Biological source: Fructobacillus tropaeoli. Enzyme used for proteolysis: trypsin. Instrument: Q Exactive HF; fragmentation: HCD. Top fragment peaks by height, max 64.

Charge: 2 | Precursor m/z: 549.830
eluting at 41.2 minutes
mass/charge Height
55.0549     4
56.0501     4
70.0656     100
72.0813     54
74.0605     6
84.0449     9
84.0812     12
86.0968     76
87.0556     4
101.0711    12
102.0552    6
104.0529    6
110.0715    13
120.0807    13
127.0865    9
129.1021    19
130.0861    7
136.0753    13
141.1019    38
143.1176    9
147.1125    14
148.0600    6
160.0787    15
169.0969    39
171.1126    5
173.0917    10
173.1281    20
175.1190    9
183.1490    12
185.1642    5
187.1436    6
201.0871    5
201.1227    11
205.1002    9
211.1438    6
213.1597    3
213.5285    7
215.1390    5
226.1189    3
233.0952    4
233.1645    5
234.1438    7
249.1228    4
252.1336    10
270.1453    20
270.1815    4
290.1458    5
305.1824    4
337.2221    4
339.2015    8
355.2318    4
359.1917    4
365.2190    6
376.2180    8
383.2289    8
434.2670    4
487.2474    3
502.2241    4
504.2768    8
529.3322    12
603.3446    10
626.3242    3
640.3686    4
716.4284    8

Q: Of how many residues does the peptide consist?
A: Its length is 11 residues.

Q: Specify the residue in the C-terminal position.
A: Lysine [K].

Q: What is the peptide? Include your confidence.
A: PATLLVQAASK 0.99

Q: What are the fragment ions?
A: y1 at 147.1125, y2 at 234.1438, y3 at 305.1824, y4 at 376.2180, y5 at 504.2768, y6 at 603.3446, y7 at 716.4284, b2 at 169.0969, b3 at 270.1453, b4 at 383.2289, y1-H2O at 129.1021, y1-NH3 at 130.0861, y4-NH3 at 359.1917, y5-NH3 at 487.2474, b3-H2O at 252.1336, b4-H2O at 365.2190, a2 at 141.1019, a4 at 355.2318, int AT at 173.0917, int LV-CO at 185.1642, int TL-CO at 187.1436, int LV at 213.1597, int TL at 215.1390, Imm-P at 70.0656, Imm-V at 72.0813, Imm-T at 74.0605, Imm-Q-NH3 at 84.0449, Imm-K-NH3 at 84.0812, Imm-L/I at 86.0968, Imm-Q at 101.0711

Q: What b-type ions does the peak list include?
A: b2, b3 and b4.

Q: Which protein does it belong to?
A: Phosphocarrier protein HPr (FTRO_0040660, A0A3F3H1B3), residues 19 to 29.